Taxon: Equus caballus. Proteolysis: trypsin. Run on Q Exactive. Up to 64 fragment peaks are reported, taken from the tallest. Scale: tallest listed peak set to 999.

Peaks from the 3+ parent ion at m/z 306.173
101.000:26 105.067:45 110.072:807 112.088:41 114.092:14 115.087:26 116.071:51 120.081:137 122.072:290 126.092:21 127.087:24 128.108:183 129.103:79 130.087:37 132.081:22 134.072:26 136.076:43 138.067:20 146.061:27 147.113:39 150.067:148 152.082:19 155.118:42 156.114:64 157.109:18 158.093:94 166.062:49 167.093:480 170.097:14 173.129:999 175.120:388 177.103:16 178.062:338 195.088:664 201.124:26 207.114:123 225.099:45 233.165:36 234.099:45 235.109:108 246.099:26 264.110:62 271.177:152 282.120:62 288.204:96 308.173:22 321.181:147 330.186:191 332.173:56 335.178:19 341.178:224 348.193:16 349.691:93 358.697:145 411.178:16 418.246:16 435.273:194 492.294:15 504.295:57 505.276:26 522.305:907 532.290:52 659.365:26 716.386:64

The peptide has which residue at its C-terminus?
Arginine, symbol R.

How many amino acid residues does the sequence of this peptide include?
It has 8 residues.

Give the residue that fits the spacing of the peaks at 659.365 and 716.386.
The observed gap, 57.021, agrees with the residue mass of glycine (G), 57.021.

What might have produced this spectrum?
SLGHAYIR, 99%

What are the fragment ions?
175.120 y1; 288.204 y2; 522.305 y4; 659.365 y5; 330.186 y5 2+; 716.386 y6; 358.697 y6 2+; 201.124 b2; 157.109 y1-H2O; 158.093 y1-NH3; 271.177 y2-NH3; 504.295 y4-H2O; 505.276 y4-NH3; 173.129 a2; 167.093 int. GH-CO; 195.088 int. GH; 207.114 int. AY-CO; 235.109 int. AY; 308.173 int. LGH; 348.193 int. AYI; 110.072 imm(H); 112.088 imm(R-NH3); 136.076 imm(Y)

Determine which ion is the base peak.
m/z 173.129 represents a2, namely the first 2 residues (SL), charge 1+, minus CO.

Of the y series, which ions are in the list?
y1, y2, y4, y5 and y6.